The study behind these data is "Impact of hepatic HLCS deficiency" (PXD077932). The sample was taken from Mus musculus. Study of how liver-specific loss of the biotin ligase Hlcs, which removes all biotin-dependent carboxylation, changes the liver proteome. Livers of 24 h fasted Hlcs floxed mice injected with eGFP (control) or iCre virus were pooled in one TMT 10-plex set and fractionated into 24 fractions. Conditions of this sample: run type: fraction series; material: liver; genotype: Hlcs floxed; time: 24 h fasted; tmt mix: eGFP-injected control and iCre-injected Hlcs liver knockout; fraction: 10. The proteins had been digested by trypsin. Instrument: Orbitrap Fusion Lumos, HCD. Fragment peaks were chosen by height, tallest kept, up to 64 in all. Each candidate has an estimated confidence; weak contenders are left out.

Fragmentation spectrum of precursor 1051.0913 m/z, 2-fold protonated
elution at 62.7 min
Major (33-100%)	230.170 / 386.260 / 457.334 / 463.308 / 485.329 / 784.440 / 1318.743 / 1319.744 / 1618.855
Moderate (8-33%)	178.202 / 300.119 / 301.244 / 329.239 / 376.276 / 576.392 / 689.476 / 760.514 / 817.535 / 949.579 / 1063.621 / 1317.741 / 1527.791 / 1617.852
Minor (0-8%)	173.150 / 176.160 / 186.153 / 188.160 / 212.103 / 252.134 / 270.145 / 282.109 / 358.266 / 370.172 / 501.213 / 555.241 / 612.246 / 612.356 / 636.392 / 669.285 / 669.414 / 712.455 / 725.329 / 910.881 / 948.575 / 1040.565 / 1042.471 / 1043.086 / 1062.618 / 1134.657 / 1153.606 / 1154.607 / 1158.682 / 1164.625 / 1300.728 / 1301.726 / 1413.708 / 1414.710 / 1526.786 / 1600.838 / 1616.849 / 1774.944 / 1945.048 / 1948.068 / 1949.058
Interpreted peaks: 376.276 (y(1) +K(+229.16)), 463.308 (y(2) +S), 576.392 (y(3) +I), 689.476 (y(4) +L), 760.514 (y(5) +A), 817.535 (y(6) +G), 948.575 (y(7) +M), 1062.618 (y(8) +N), 1317.741 (y(11) +PSA), 1616.849 (y(14) +PSD), 329.239 (b(1) +(+229.16)-V), 386.260 (b(2) +G), 485.329 (b(3) +V), 669.414 (b(5) +PS), 784.440 (b(6) +D), 1153.606 (b(10)), 301.244 (a(1)), 358.266 (a(2)), 457.334 (a(3)), 282.109 (int(PSD-H2O)), 300.119 (int(PSD)), 370.172 (int(PSAN)), 501.213 (int(PSANM)), 555.241 (int(PSDPSA)), 230.170 (cleaved tag), 1154.607 (b(10) isotope)
Candidate peptides:
1. (+229.16)-VGVPSDPSANMGALISK(+229.16) (very high, 99%)
PTMs: a TMT 6/10/11-plex tag on the N-terminus and a TMT 6/10/11-plex tag on K17
Molecular formula: C86[13C]8H159N21[15N]2O28S
Monoisotopic mass: 2100.1655 Da
Error: +1.2 ppm
Cleavages seen: 13 of 16
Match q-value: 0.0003
From protein: 2-aminomuconic semialdehyde dehydrogenase (Aldh8a1, Q8BH00)
Position in protein: 316-332
Residues the ladder does not order: P4-S5, P7-A9